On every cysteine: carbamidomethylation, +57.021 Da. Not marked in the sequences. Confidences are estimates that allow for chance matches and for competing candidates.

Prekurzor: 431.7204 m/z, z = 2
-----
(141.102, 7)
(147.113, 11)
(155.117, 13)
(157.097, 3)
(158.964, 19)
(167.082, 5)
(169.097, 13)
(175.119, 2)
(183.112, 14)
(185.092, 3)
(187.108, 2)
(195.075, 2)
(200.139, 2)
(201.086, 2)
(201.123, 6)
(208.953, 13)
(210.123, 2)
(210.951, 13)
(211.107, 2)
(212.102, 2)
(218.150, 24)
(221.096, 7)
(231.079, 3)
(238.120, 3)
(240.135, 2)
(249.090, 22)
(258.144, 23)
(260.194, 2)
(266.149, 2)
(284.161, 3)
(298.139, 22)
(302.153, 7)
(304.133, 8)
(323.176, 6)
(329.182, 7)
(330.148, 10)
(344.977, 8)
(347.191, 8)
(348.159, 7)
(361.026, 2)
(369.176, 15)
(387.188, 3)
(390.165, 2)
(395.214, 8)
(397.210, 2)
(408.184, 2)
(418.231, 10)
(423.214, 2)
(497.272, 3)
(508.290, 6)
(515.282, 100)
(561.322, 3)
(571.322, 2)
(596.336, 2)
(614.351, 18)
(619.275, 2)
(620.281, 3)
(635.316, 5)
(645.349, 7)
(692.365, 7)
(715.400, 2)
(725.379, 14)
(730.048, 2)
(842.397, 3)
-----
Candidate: M[+15.9949]TVPAEAK (99%)
Mods: oxidation on M1
Molecular formula: C36H63N9O13S
Theoretical neutral mass: 861.4266 Da
Error: -0.4 ppm
Matched intensity: 62%
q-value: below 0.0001
From protein: Lipopolysaccharide biosynthesis protein (rffA, Q6MLY2)
Protein positions: 280-287
Organism: Bdellovibrio bacteriovorus
Precursor neutral mass: 861.426 Da
Matched peaks: 141.102 internal PA-CO, 147.113 y1, 169.097 internal PA, 185.092 b2-CH4SO, 200.139 y2-H2O, 201.086 internal AE, 201.123 y2-NH3, 218.150 y2, 221.096 a2, 231.079 b2-H2O, 249.090 b2, 258.144 y5 2+, 284.161 b3-CH4SO, 298.139 internal PAE, 329.182 y3-H2O, 330.148 b3-H2O, 347.191 y3, 348.159 b3, 369.176 internal PAEA, 397.210 internal VPAE, 418.231 y4, 497.272 y5-H2O, 515.282 y5, 596.336 y6-H2O, 614.351 y6, 715.400 y7

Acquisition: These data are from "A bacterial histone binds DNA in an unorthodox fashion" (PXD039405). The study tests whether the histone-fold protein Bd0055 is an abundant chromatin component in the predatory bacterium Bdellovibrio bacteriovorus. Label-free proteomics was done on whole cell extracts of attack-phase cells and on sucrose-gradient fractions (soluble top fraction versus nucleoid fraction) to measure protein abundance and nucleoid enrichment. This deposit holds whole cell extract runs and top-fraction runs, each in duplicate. Conditions of this sample: organism: Bdellovibrio bacteriovorus; material: cells; extract: whole cell extract; method: Q Exactive, HCD, 120 min gradient. Protease used: trypsin. The fragments were produced by HCD.